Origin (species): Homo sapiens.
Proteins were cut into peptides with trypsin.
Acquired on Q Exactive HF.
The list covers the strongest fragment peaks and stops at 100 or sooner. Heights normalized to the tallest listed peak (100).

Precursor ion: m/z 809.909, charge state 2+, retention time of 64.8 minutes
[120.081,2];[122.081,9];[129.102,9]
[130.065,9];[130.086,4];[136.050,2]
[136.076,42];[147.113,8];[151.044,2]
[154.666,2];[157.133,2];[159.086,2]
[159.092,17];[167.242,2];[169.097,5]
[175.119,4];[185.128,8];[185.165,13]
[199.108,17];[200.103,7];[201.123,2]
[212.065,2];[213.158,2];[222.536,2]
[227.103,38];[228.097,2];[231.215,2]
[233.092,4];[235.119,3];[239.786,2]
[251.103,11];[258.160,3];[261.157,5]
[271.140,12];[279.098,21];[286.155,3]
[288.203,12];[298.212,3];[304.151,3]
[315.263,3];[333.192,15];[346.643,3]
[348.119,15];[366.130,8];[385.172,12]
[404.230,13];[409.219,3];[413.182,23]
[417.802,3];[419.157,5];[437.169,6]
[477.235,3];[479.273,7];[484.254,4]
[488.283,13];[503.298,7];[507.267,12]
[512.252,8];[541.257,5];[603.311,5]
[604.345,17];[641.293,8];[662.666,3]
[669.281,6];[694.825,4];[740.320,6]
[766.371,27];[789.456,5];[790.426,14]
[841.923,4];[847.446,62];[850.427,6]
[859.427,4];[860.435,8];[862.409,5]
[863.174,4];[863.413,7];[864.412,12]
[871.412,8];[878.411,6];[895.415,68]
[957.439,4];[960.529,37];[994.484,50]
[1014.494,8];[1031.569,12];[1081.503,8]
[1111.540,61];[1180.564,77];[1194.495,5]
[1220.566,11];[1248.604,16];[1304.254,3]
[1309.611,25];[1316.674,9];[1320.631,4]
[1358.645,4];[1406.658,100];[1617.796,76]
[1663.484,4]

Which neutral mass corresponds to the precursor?
Neutral mass: 1617.803 Da; formula: (m/z − 1.00728) × 2.

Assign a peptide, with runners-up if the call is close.
IVPEWVEYDAEIR (0.99)

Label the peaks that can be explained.
y1 175.12 | y2 288.20 | y4 488.28 | y5 603.31 | y6 766.37 | y7 895.42 | y8 994.48 | y9 1180.56 | y10 1309.61 | y11 1406.66 | b2 213.16 | y11-H2O++ 694.83 | a2 185.17 | int. PEW 413.18 | int. VPEW 512.25 | int. PEWVE 641.29 | imm. Y 136.08 | imm. W 159.09

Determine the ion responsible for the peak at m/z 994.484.
Peak at m/z 994.484, assigned y8: the last 8 residues (VEYDAEIR), charge 1+.